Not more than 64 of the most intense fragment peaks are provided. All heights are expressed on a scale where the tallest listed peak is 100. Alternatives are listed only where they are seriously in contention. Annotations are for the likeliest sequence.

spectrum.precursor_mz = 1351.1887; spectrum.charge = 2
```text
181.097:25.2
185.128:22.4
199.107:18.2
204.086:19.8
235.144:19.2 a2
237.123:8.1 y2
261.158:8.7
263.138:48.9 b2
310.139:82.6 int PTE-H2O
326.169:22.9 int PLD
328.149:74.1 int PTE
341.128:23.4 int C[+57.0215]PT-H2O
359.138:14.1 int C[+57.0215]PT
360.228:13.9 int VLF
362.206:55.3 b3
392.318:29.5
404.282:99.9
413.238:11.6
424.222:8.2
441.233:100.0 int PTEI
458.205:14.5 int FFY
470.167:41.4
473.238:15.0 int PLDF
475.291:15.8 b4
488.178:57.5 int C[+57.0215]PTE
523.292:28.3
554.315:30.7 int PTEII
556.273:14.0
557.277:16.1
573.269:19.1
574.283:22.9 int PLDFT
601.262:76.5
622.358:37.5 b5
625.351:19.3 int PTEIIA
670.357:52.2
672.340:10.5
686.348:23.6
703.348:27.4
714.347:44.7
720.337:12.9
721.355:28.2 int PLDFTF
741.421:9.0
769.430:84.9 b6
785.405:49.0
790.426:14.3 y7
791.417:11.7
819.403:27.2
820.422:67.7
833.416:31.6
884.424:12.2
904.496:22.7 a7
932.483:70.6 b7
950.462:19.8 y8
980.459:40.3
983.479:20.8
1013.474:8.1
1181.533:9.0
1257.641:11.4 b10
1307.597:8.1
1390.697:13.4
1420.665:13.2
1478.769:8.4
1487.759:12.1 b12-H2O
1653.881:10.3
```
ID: YVVLFFYPLDFTFVC[+57.0215]PTEIIAF - 0.90
Modifications: carbamidomethylation on C15
Formula: C137H189N23O32S
Monoisotopic mass: 2700.3590 Da
Cleavages seen: 10 of 21
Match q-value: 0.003
Termini: one end was not made by the enzyme

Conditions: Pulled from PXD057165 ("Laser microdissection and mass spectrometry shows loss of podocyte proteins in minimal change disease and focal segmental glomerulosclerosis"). Sample from Homo sapiens. Conditions of this sample: material: kidney glomeruli (laser-microdissected, FFPE biopsy); clinical group: membranous nephropathy. Peptides were generated by digestion with trypsin. Mass spectrometer: Q Exactive.